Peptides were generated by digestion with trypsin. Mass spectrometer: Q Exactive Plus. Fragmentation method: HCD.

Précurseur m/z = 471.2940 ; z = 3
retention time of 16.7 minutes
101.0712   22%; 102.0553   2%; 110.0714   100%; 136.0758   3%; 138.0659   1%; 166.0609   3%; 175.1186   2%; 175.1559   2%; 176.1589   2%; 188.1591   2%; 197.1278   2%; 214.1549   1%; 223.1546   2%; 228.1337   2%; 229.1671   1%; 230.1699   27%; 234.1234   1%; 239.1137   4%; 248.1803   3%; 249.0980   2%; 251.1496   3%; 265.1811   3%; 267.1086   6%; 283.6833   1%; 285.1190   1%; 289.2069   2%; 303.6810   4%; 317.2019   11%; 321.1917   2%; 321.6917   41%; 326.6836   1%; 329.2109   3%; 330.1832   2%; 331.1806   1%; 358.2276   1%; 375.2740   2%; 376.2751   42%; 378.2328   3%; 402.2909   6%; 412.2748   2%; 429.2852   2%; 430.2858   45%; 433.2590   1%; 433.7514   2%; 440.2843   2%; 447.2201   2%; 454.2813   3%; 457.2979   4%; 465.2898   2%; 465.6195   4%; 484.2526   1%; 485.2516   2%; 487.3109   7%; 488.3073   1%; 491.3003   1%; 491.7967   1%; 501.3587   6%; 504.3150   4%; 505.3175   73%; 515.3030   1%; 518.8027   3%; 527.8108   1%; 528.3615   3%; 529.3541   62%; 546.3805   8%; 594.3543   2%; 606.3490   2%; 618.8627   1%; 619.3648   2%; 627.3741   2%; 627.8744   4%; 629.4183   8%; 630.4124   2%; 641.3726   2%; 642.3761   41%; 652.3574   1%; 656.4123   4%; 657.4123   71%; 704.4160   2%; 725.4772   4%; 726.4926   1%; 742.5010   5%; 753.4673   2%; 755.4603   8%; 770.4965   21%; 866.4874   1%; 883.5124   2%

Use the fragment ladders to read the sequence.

Precursor m/z = 471.2940, charge = 3+, neutral mass = 1410.860 Da.

The y series goes from the C-terminus, and its starting value is water plus a proton (19.018):
y1 376.2751: +357.2573 = K(+229.16)
y2 505.3175: +129.0424 = E
y3 642.3761: +137.0586 = H
y4 755.4603: +113.0842 = L/I
y5 883.5124: +128.0521 = Q
From: last y ion; to: whole peptide (MH+); difference: 528.36 = an unread stretch

For the b series, read from the N-terminus and start from a proton (1.007):
b1 317.2019: +316.1946 = S with the terminal +229.16
b2 430.2858: +113.0839 = L/I
b3 529.3541: +99.0683 = V
b4 657.4123: +128.0582 = Q
b5 770.4965: +113.0842 = L/I
Subtract the last b ion from the whole peptide (MH+, less water): 623.36 = an unread stretch

Peptide: [+229.1629]-SLVQIHEK[+229.1629] | calculated mass: 1410.860 Da. The ladders do not distinguish L from I.

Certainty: 99%
Ion assignments: 101.0712: Q immonium, 102.0553: E immonium, 110.0714: H immonium, 223.1546: int IH-CO, 228.1337: int VQ, 230.1699: whole tag, 239.1137: int HE-CO, 249.0980: int HE-H2O, 251.1496: int IH, 267.1086: int HE, 289.2069: a1, 317.2019: b1, 321.6917: y3^2, 376.2751: y1, 378.2328: y4^2, 402.2909: a2, 412.2748: b2-H2O, 430.2858: b2, 433.2590: y5-H2O^2, 433.7514: y5-NH3^2, 454.2813: b6^2, 465.2898: precursor-H2O^3, 465.6195: precursor-NH3^3, 487.3109: y2-H2O, 491.7967: y6^2, 501.3587: a3, 505.3175: y2, 518.8027: b7^2, 529.3541: b3, 629.4183: a4, 642.3761: y3, 657.4123: b4, 742.5010: a5, 753.4673: b5-NH3, 755.4603: y4, 770.4965: b5, 866.4874: y5-NH3, 883.5124: y5